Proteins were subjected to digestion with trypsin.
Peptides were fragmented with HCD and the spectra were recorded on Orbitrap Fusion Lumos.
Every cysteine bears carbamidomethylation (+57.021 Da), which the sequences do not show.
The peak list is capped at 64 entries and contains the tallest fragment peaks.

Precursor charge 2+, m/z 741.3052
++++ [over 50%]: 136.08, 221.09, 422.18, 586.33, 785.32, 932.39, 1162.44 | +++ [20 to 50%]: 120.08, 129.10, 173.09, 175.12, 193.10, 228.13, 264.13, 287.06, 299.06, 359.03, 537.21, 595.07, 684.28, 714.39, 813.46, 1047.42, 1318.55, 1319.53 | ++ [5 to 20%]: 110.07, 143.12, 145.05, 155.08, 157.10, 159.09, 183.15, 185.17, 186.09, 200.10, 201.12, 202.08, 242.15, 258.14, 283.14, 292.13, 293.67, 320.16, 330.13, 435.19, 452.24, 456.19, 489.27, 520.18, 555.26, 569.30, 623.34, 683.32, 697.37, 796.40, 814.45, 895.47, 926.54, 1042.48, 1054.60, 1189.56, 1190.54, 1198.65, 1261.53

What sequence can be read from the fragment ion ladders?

From precursor m/z 741.3052 and charge 2+, the neutral mass comes to 1480.596 Da.

With water plus a proton (19.018) as the starting point, the y ladder from the C-terminus reads:
y1 175.12: +156.10 = R
y3 422.18: +247.06 = a gap that may be C(+57.02) + S (this step gives no order)
y4 537.21: +115.03 = D
y5 684.28: +147.07 = F
y6 785.32: +101.04 = T
y7 932.39: +147.07 = F
y8 1047.42: +115.03 = D
y9 1162.44: +115.02 = D
y? 1318.55: +156.11 = a mass that would fit R
How far from the last y ion to MH+? 163.05 = Y

Reading the b ions from the N-terminus, with a proton (1.007) as the start:
b2 221.09: +220.08 = a gap that may be G + Y (this step gives no order)
b3 320.16: +99.07 = V
b4 435.19: +115.03 = D

Between the cleavages of b 221.09 and y 1318.55, by the precursor mass: 57.03 = G

From these steps alone: YGVDDFTFD<247.06>R.

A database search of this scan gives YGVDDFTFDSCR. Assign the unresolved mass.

- SC(+57.02): calculated 247.063, observed 247.06
Its calculated mass is 1480.593 Da, and the precursor gives 1480.596.

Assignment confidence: 99%
Fragment annotation:
  120.08 Imm-F
  129.10 int. GV-CO
  136.08 Imm-Y
  157.10 int. GV
  175.12 y1
  193.10 a2
  221.09 b2
  320.16 b3
  330.13 int. VDD
  422.18 y3
  435.19 b4
  520.18 y4-NH3
  537.21 y4
  684.28 y5
  785.32 y6
  932.39 y7
  1047.42 y8
  1162.44 y9
  1261.53 y10
  1318.55 y11